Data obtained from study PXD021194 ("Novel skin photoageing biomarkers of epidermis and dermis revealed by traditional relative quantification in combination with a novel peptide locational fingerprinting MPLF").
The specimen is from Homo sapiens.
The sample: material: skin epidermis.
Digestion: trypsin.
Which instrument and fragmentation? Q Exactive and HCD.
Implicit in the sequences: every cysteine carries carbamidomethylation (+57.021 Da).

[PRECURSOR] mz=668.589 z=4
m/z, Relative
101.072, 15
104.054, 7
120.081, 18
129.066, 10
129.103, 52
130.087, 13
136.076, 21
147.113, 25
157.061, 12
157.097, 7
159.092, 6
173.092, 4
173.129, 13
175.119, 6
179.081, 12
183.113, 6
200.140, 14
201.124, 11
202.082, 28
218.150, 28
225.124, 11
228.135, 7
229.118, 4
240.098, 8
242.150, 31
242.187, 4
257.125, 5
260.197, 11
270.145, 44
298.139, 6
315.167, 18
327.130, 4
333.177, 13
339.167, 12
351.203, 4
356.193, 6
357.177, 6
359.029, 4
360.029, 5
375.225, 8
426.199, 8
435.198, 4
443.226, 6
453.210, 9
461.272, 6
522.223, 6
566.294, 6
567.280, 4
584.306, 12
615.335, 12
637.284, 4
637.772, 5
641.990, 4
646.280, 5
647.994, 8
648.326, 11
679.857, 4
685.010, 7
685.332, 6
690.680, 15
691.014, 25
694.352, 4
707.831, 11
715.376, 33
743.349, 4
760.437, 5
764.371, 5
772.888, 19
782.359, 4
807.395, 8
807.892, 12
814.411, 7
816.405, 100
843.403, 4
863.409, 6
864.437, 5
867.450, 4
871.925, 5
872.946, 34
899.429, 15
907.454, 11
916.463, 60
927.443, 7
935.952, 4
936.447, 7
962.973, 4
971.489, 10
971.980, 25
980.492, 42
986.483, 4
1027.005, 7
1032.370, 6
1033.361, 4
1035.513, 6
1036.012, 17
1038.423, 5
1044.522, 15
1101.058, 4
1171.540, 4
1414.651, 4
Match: [+27.9949]-QISNLQQSISDAEQRGENALKDAK
Probability correct: 0.80
Other possibilities: QIS[+27.9949]NLQQSISDAEQRGENALKDAK [0.05]
The site of the modification is ambiguous.
Species: Homo sapiens | Measured neutral mass: 2670.327 Da
Labelled peaks for the first candidate: immonium Q 101.07, a1 129.07, y1-H2O 129.10, y1-NH3 130.09, y1 147.11, b1 157.06, y2-H2O 200.14, y2-NH3 201.12, int. SN 202.08, y2 218.15, int. NL 228.14, a2 242.15, int. LK 242.19, int. QQ 257.13, b2 270.15, y3-H2O 315.17, y3 333.18, b3-H2O 339.17, int. NLQ 356.19, b3 357.18, int. SNLQ 443.23, b4-H2O 453.21, y4 461.27, b5-H2O 566.29, b5-NH3 567.28, b5 584.31, y11++ 615.34, y12++ 679.86, b6-H2O 694.35, y13++ 715.38, y14-NH3++ 764.37, y14++ 772.89, y15-H2O++ 807.40, y15-NH3++ 807.89, y15++ 816.41, y16-NH3++ 864.44, y16++ 872.95, y17-H2O++ 907.45, y17++ 916.46, y18-H2O++ 971.49, y18-NH3++ 971.98, y18++ 980.49, y19-H2O++ 1035.51, y19-NH3++ 1036.01, y19++ 1044.52, y20++ 1101.06